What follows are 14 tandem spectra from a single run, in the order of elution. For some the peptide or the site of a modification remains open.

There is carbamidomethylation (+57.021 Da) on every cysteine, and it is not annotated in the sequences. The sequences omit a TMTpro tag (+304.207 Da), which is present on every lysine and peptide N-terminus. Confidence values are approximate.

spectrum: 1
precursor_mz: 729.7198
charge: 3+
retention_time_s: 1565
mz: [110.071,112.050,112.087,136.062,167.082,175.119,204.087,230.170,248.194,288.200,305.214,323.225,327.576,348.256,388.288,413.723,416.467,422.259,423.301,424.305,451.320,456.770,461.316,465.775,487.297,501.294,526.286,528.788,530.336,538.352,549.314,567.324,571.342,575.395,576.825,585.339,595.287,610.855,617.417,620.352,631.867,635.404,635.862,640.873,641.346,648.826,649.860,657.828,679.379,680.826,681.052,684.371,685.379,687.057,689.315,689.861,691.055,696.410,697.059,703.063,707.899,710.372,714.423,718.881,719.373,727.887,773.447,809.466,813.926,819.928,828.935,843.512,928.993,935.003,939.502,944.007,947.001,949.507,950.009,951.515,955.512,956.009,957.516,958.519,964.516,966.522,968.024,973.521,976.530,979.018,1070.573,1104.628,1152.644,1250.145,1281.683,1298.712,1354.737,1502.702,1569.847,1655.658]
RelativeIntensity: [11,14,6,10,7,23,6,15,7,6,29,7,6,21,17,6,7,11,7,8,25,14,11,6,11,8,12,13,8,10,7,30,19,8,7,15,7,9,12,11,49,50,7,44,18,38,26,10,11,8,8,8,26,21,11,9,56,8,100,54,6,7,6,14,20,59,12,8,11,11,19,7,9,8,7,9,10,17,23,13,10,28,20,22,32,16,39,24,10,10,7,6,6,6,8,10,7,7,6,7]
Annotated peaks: 697.06 prec-98^3; 727.89 b11-98^2; 635.40 y3; 305.21 intact tag; 649.86 b9^2; 451.32 y1; 641.35 b9-17^2; 585.34 b8^2; 456.77 b5-18^2; 617.42 b2; 422.26 b4^2; 461.32 b1; 819.93 b13-98^2; 538.35 y2; 1298.71 b9; 1281.68 b9-17; 684.37 b10-18^2; 501.29 b6^2; 576.83 b8-17^2; 843.51 b4; 465.78 b5^2; 1152.64 b8-17; 112.09 imm. R-17
Call: RRPESAPAESS[Phospho]PSK (0.60); RRPESAPAES[Phospho]SPSK (0.35)
The site of the modification is ambiguous.

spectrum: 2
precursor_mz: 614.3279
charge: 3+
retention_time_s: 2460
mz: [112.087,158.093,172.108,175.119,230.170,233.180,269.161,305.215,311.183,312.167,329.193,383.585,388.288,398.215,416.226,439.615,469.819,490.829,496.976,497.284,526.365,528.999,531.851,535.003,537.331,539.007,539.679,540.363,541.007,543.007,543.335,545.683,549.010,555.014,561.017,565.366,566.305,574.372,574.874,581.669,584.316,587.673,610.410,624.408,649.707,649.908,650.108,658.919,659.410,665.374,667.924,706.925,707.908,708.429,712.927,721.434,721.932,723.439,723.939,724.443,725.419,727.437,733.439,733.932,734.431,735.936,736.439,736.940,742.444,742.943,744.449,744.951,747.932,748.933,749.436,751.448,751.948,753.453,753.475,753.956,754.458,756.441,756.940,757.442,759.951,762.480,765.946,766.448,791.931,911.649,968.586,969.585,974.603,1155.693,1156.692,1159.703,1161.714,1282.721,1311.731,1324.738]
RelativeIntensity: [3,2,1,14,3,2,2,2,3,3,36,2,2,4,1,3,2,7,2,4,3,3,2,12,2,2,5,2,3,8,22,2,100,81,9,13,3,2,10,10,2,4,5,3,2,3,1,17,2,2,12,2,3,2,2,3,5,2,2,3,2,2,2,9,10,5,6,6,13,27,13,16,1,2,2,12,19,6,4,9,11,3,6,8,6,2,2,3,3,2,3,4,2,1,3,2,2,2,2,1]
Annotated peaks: 329.19 y3; 175.12 y1; 581.67 prec-98^3; 574.87 b5-98^2; 490.83 b3^2; 497.28 y5-98; 398.22 y4-98; 624.41 b6-98^2; 312.17 y3-17; 756.44 b8-98^2; 311.18 y3-18; 707.91 b7-98^2; 112.09 imm. R-17; 305.22 intact tag; 531.85 b4-17^2; 540.36 b4^2; 158.09 y1-17
Call: KSRVS[Phospho]VS[Phospho]PGR (0.85); KS[Phospho]RVSVS[Phospho]PGR (0.05)
The site of the modification is ambiguous.

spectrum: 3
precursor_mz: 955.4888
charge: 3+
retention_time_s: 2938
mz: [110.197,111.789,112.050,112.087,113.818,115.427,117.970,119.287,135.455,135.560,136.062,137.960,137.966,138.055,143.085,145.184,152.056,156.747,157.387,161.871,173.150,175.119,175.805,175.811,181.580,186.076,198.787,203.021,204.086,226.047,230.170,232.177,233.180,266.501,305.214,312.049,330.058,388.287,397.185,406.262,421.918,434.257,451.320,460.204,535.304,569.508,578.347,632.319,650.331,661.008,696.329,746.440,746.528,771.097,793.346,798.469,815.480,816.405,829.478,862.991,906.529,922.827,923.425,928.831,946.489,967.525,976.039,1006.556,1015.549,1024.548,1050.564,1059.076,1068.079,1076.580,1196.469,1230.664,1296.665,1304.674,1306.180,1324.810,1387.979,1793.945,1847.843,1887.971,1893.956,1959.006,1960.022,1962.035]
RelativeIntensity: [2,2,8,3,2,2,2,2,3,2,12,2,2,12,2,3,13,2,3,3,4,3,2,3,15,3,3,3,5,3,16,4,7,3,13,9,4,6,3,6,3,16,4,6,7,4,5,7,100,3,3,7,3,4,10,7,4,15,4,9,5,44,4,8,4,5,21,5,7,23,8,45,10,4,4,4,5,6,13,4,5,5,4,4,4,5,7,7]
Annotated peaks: 650.33 b3; 1059.08 y13-98^2; 922.83 prec-98^3; 976.04 y11^2; 434.26 b1; 816.41 b5-98; 305.21 intact tag; 862.99 y9^2; 535.30 b2; 632.32 b3-18; 798.47 y8^2; 460.20 y4; 406.26 a1; 967.53 y11-17^2; 1324.81 y6; 112.09 imm. R-17
Call: ETDPS[Phospho]PEERDKKPQES (0.99)

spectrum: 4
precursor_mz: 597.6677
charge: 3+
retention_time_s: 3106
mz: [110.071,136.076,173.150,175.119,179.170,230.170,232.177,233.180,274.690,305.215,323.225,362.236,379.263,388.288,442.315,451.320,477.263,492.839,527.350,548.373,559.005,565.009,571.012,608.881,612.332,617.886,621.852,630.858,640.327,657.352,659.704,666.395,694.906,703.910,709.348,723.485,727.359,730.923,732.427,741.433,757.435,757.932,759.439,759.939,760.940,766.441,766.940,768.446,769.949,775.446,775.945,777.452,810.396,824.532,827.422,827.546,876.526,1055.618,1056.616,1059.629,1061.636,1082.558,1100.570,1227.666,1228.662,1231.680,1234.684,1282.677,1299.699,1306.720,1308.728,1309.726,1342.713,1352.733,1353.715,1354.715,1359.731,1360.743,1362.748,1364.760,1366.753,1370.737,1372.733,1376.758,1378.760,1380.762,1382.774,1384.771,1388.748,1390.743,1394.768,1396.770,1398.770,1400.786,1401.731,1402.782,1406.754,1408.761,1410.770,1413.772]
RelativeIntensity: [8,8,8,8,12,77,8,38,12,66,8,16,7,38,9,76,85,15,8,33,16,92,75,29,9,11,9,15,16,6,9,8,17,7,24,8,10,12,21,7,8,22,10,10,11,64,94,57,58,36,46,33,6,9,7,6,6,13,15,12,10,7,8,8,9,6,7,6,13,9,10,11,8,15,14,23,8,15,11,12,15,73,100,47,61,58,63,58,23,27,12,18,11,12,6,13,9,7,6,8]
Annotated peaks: 565.01 prec-98^3; 477.26 b2; 451.32 y1; 305.22 intact tag; 608.88 y5-98^2; 709.35 b4-98; 362.24 b1; 640.33 b3; 492.84 y3^2; 612.33 a3; 621.85 b6-98^2; 442.32 y2^2; 666.40 y6-98^2; 527.35 y4-98^2; 136.08 imm. Y; 810.40 b5-98
Call: GDYS[Phospho]TKK (0.95); GDYST[Phospho]KK (0.05)
The site of the modification is ambiguous.

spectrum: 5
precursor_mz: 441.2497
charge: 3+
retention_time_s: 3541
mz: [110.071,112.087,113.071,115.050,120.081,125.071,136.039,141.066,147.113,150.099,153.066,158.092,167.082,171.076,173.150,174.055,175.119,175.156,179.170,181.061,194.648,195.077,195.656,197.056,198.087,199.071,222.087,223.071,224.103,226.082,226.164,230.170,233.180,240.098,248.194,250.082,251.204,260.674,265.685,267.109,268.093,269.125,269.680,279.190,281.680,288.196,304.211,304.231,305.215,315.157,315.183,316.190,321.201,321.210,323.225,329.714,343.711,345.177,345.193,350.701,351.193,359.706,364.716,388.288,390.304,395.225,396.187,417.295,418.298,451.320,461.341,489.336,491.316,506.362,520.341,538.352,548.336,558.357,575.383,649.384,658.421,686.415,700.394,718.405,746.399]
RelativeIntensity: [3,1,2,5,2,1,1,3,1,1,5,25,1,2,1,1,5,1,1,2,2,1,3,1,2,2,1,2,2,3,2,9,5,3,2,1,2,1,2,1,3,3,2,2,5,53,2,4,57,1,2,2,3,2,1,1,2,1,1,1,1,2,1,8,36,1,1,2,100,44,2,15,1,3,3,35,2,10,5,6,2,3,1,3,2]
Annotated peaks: 418.30 b1; 305.22 intact tag; 451.32 y1; 390.30 a1; 281.68 y3-17^2; 226.16 y1^2
Call: LGST[Phospho]GAK (0.50); LGS[Phospho]TGAK (0.05); anything else (0.45)
The site of the modification is ambiguous.

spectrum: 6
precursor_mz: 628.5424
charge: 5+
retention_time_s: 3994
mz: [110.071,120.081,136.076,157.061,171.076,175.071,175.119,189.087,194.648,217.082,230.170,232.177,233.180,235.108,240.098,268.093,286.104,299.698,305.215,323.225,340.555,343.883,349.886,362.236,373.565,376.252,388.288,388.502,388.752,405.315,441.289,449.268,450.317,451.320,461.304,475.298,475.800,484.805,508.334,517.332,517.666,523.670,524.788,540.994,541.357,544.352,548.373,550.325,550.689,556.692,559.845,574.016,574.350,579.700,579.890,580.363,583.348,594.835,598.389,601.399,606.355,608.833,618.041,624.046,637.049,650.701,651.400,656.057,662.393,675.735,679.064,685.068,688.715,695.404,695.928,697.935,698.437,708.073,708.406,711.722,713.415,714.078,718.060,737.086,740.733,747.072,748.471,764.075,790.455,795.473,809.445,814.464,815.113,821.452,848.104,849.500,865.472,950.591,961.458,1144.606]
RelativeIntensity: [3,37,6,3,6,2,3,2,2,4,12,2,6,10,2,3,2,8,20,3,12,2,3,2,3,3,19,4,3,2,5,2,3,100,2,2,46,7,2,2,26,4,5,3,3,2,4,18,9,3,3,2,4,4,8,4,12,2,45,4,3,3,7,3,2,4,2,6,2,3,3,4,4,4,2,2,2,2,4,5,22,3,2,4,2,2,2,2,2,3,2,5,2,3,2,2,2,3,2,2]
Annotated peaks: 451.32 y1; 475.80 b4-98^2; 598.39 y2; 120.08 imm. F; 713.42 y3; 305.22 intact tag; 550.33 b7^3; 583.35 b8^3; 299.70 y2^2; 171.08 internal ST-18; 814.46 y4; 441.29 b3^2; 524.79 b4^2; 650.70 b10^3; 688.72 b12^3; 217.08 internal TD; 601.40 internal PAK; 695.40 y3-18; 157.06 internal SS-18; 608.83 b6^2; 950.59 b4-98; 559.85 b6-98^2; 175.07 internal SS; 189.09 internal ST; 362.24 b1; 449.27 b2
Call: GSKS[Phospho]PAKVSDGGSSSTDFK (0.98)

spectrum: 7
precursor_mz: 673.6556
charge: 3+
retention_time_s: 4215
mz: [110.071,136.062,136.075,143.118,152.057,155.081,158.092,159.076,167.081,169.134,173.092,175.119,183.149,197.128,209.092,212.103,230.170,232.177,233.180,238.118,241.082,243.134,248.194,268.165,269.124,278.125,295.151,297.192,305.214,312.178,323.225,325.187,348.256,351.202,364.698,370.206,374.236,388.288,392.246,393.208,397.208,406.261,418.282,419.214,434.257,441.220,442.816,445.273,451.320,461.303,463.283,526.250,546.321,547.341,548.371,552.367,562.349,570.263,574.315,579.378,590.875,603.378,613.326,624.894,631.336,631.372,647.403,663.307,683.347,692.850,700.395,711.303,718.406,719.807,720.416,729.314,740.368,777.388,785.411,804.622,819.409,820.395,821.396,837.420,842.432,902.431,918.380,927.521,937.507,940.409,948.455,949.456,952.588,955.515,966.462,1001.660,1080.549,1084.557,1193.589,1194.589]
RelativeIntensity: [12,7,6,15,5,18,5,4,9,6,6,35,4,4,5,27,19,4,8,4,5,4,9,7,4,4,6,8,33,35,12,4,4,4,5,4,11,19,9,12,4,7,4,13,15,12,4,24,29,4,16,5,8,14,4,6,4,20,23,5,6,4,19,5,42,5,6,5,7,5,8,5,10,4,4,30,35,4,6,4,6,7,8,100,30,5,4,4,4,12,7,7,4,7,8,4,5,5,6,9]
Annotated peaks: 837.42 y7; 631.34 b4-98; 312.18 y2; 175.12 y1; 740.37 y6; 305.21 intact tag; 842.43 b7-98; 729.31 b4; 212.10 internal GPG; 445.27 b2-98; 574.32 b3-98; 570.26 y4; 155.08 internal GP; 419.21 y7^2; 441.22 y3; 110.07 imm. H; 940.41 b7; 966.46 y8; 949.46 y8-18 M+1; 820.40 y7-17; 268.17 internal PGL; 948.46 y8-18; 955.52 b8-98; 683.35 y5; 295.15 y2-17; 1193.59 y11; 819.41 y7-18; 785.41 b6-98; 711.30 b4-18; 663.31 internal PGLEEH; 1084.56 b9-98; 158.09 y1-17; 526.25 internal PGLEE; 325.19 internal PGGL; 243.13 internal LE; 397.21 internal GLEP; 269.12 internal GPGG
Call: S[Phospho]AEGPGGLEPGLEEHR (0.99)

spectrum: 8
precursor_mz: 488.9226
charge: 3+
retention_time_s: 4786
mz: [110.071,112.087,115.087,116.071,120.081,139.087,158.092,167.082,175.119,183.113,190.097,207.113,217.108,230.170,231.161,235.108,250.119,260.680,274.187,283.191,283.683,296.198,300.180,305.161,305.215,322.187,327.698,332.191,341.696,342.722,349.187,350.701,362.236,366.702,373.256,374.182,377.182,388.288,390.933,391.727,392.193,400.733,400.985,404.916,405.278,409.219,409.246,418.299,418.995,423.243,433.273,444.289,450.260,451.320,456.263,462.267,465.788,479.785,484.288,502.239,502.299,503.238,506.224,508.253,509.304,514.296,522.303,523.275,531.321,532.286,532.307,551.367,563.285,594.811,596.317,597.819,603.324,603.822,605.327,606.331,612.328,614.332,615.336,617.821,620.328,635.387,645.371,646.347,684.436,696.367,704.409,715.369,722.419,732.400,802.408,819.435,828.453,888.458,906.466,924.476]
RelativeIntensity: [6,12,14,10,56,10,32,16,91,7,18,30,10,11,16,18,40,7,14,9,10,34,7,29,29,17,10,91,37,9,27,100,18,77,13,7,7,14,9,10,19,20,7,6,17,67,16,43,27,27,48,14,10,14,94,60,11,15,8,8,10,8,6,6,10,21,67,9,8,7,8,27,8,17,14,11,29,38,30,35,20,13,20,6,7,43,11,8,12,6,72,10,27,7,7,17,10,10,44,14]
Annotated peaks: 456.26 prec-98^3; 332.19 b3^2; 175.12 y1; 366.70 b4-98^2; 704.41 y6-98; 409.22 y3; 522.30 y4; 120.08 imm. F; 906.47 y8-98; 635.39 y5; 158.09 y1-17; 207.11 internal SF-28; 305.22 intact tag; 305.16 y2-17; 423.24 b5-98^2; 392.19 y3-17; 235.11 internal SF; 322.19 y2; 819.44 y7-98; 231.16 b1^2; 479.79 b6-98^2; 112.09 imm. R-17; 563.29 b7-18^2; 646.35 b3-17; 531.32 b2-17; 732.40 b4-98
Call: RSDS[Phospho]LLSFR (0.99)

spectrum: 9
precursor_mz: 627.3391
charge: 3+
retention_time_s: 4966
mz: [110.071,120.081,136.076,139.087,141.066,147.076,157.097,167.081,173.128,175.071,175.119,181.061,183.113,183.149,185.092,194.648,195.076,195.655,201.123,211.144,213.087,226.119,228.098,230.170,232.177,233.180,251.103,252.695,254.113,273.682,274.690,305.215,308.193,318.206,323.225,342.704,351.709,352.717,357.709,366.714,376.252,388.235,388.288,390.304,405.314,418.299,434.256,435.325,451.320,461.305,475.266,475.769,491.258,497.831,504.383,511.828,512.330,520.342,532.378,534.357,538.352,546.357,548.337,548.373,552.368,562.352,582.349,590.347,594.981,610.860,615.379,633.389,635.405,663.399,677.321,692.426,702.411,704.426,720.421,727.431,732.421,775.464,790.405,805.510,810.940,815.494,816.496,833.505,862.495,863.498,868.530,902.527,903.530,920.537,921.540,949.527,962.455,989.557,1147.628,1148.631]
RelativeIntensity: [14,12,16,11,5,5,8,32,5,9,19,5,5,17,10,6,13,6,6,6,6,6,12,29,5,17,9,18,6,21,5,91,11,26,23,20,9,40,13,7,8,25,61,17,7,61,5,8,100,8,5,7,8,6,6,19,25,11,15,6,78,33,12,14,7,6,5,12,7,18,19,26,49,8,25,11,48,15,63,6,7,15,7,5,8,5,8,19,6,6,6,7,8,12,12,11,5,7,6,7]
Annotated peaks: 451.32 y1; 305.22 intact tag; 538.35 y2; 720.42 b4; 418.30 b1; 635.41 y3; 702.41 b4-18; 352.72 y4-98^2; 546.36 b2; 167.08 internal PS-18; 633.39 b3; 318.21 y3^2; 388.24 y5-98^2; 615.38 b3-18; 833.51 b5; 390.30 a1; 775.46 y5-98; 704.43 y4-98; 921.54 b6 M+1; 920.54 b6; 520.34 y2-18; 692.43 a4; 949.53 y7-98; 185.09 internal PS; 175.07 internal SS; 157.10 internal PS-28; 989.56 b7-18; 902.53 b6-18; 1148.63 b9-98 M+1; 201.12 internal SL; 1147.63 b9-98; 863.50 y6-98 M+1; 862.50 y6-98; 183.11 internal SL-18; 173.13 internal SL-28; 475.27 y7-98^2; 815.49 b5-18; 147.08 internal SS-28; 805.51 a5
Call: IQSSLSSAS[Phospho]PSK (0.99)

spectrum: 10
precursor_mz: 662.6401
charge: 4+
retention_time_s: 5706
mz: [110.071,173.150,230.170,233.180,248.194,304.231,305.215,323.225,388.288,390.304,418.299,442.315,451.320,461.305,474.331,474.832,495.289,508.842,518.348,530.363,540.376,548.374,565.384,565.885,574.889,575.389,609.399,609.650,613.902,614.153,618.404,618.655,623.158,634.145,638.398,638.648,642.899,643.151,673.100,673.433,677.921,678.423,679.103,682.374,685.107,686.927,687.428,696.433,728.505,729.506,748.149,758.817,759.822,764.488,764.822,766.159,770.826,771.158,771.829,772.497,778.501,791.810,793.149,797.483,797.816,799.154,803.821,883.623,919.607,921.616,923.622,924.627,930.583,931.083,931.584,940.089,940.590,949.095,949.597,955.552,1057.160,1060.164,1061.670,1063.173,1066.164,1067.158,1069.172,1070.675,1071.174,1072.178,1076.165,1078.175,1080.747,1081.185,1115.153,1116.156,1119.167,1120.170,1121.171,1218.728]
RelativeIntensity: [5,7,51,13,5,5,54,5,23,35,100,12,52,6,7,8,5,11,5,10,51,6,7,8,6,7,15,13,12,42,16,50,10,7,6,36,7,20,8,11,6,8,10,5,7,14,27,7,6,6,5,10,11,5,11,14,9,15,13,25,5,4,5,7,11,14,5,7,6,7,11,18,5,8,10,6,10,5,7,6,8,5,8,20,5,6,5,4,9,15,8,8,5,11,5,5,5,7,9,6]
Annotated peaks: 418.30 b1; 305.22 intact tag; 451.32 y1; 540.38 y4^2; 390.30 a1; 618.40 y6-98^2; 442.32 y2^2; 508.84 b4-98^2; 565.89 b5-98^2 M+1; 474.83 b3^2 M+1; 883.62 y2; 565.38 b5-98^2; 474.33 b3^2; 575.39 y5-98^2 M+1; 574.89 y5-98^2
Call: LPKS[Phospho]LSSS[Phospho]PVKK (0.90); LPKS[Phospho]LSS[Phospho]SPVKK (0.05)
The site of the modification is ambiguous.

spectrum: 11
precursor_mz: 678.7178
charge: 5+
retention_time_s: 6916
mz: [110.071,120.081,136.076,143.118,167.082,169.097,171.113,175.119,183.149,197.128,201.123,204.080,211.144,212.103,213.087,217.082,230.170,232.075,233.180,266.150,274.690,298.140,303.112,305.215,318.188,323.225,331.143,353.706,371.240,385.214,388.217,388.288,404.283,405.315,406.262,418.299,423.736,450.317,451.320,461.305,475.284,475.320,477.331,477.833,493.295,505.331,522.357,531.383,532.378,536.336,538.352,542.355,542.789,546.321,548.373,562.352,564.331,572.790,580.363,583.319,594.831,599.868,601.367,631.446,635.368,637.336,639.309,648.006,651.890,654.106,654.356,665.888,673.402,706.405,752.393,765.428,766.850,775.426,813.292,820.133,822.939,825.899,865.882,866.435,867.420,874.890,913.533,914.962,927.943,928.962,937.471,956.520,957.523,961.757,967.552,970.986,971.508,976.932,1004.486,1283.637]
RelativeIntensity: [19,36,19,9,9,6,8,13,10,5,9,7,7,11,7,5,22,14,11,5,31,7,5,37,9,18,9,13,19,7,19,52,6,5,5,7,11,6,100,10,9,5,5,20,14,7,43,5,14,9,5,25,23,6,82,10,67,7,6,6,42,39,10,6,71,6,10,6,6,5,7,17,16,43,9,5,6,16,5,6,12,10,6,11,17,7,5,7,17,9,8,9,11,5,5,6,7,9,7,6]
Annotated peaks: 451.32 y1; 635.37 b4; 564.33 b3; 522.36 y2; 706.41 b5; 599.87 y5^2; 305.22 intact tag; 120.08 imm. F; 542.36 y4^2; 477.83 y3^2; 673.40 y6^2; 493.30 b2; 822.94 y9-98^2; 866.44 b6; 331.14 internal CAV; 536.34 a3; 475.28 b2-18; 937.47 b7; 505.33 y2-17; 546.32 b3-18; 765.43 y8-98^2; 303.11 internal AAC; 406.26 b1
Call: TSAAACAVT[Phospho]DLSDDS[Phospho]DFDEKAK (0.50); TSAAACAVTDLS[Phospho]DDS[Phospho]DFDEKAK (0.50)
The site of the modification is ambiguous.

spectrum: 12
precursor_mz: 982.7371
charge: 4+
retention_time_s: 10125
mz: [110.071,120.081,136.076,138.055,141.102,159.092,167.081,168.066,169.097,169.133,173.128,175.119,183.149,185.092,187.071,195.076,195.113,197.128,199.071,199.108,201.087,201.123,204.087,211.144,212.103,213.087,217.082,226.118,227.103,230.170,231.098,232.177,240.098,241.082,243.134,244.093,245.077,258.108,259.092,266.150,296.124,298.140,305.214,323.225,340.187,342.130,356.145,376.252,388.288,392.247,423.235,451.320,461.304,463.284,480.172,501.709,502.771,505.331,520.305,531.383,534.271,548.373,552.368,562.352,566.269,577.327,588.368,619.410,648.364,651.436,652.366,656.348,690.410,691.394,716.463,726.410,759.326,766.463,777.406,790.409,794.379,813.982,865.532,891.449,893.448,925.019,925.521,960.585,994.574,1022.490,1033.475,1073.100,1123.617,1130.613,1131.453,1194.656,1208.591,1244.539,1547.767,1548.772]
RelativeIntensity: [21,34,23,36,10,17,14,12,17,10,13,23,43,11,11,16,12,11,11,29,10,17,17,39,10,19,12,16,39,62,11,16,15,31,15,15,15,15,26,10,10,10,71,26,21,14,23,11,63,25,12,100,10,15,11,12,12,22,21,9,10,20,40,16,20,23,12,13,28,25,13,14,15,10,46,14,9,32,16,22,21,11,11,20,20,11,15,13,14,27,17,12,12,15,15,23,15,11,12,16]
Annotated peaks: 451.32 y1; 305.21 intact tag; 716.46 y4; 120.08 imm. F; 505.33 y2-17; 110.07 imm. H; 1033.48 b7-98; 1131.45 b7; 463.28 b2; 960.59 y6; 619.41 y3; 376.25 b1; 1244.54 b8; 759.33 b4
Call: AST[Phospho]DNEELLQFPLELCSDSLPSHPFPPAK (0.80); AS[Phospho]TDNEELLQFPLELCSDSLPSHPFPPAK (0.10)
The site of the modification is ambiguous.

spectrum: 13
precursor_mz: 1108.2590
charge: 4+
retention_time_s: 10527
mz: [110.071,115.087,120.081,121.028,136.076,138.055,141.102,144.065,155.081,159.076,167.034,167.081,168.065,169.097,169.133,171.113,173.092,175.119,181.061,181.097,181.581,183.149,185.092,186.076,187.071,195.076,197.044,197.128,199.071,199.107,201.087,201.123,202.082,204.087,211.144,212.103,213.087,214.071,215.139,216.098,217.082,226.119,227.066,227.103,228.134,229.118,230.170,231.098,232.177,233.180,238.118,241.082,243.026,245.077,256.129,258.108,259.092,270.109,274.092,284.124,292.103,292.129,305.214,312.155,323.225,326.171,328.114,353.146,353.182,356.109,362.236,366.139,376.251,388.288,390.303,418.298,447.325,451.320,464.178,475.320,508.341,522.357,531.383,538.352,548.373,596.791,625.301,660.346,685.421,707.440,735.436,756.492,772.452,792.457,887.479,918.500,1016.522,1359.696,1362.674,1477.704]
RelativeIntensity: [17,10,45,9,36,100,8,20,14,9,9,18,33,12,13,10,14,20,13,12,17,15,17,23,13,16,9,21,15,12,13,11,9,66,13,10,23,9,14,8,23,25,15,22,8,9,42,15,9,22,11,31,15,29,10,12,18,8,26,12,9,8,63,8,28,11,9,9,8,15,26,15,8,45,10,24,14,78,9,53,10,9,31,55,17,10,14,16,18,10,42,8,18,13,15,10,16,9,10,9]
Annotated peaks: 451.32 y1; 305.21 intact tag; 538.35 y2; 475.32 b2; 120.08 imm. F; 735.44 b4; 136.08 imm. Y; 362.24 b1; 685.42 y3; 772.45 y4; 1016.52 y6; 887.48 y5; 447.33 a2; 792.46 b5; 707.44 a4; 918.50 b7-98; 1362.67 b12-98; 464.18 internal FSND; 1359.70 y9; 1477.70 b13-98; 202.08 internal GGS; 228.13 internal GGI
Call: GLPYGGS[Phospho]CGGGIDGGGSSVTTSGEFSNDITELEDSFSK (0.90)

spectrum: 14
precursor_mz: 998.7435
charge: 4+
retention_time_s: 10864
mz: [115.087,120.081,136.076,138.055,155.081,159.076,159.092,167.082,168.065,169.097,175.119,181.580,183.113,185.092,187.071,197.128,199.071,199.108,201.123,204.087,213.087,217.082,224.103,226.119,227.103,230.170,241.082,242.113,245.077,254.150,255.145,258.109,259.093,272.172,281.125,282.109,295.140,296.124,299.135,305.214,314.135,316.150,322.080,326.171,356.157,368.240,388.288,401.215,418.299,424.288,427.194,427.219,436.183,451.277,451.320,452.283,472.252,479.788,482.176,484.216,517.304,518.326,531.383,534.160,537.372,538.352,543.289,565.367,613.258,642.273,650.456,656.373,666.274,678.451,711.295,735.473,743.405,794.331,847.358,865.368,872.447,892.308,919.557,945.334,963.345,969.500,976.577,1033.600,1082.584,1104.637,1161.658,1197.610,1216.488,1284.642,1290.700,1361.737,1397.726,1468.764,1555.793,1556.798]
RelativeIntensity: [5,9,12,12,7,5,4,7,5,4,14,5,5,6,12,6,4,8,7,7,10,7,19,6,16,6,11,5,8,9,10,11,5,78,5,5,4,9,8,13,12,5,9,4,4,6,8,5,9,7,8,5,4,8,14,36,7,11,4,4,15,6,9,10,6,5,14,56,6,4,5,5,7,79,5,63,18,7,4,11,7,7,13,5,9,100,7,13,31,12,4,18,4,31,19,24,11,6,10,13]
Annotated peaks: 969.50 y9; 678.45 b3; 272.17 y2; 735.47 b4; 565.37 b2; 452.28 b1; 1082.58 y10; 1284.64 y12; 1361.74 b12; 1290.70 b11; 224.10 internal GPS-18; 743.41 y7; 1197.61 y11; 227.10 internal PE; 175.12 y1; 543.29 y5; 1033.60 b8; 919.56 b6; 305.21 intact tag; 1556.80 y15 M+1; 314.14 internal PDT; 187.07 internal GE; 1104.64 b9; 1397.73 y13; 258.11 internal EQ; 255.15 y2-17; 534.16 internal PGS[Phospho]PD; 213.09 internal PD; 1555.79 y15; 296.12 internal PDT-18; 322.08 internal PGS[Phospho]; 120.08 imm. F; 199.11 internal PE-28; 299.14 internal GPSG; 427.19 internal PSGGAG; 424.29 a1; 872.45 y8; 472.25 y4; 976.58 b7; 167.08 internal PS-18; 217.08 internal DT; 201.12 internal LS; 155.08 internal GP; 537.37 a2; 1468.76 y14; 226.12 internal APG; 185.09 internal PS; 183.11 internal LS-18; 656.37 y6; 316.15 internal LSD; 159.08 internal SA; 650.46 a3; 401.22 y3; 242.11 internal GPS; 427.22 internal LPES; 199.07 internal DT-18; 169.10 internal AP; 326.17 internal DLP; 642.27 internal PDTEQA; 1161.66 b10
Call: FLLGPSGGAGEAPGS[Phospho]PDTEQALSALSDLPESLAAEPR (0.85); FLLGPSGGAGEAPGSPDT[Phospho]EQALSALSDLPESLAAEPR (0.10)
The site of the modification is ambiguous.

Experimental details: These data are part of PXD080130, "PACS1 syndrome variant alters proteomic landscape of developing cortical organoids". Sample organism: Homo sapiens. Conditions of this sample: material: cortical organoids. Proteins were subjected to digestion with trypsin. Tandem mass spectra were obtained on Orbitrap Fusion Lumos by means of HCD fragmentation.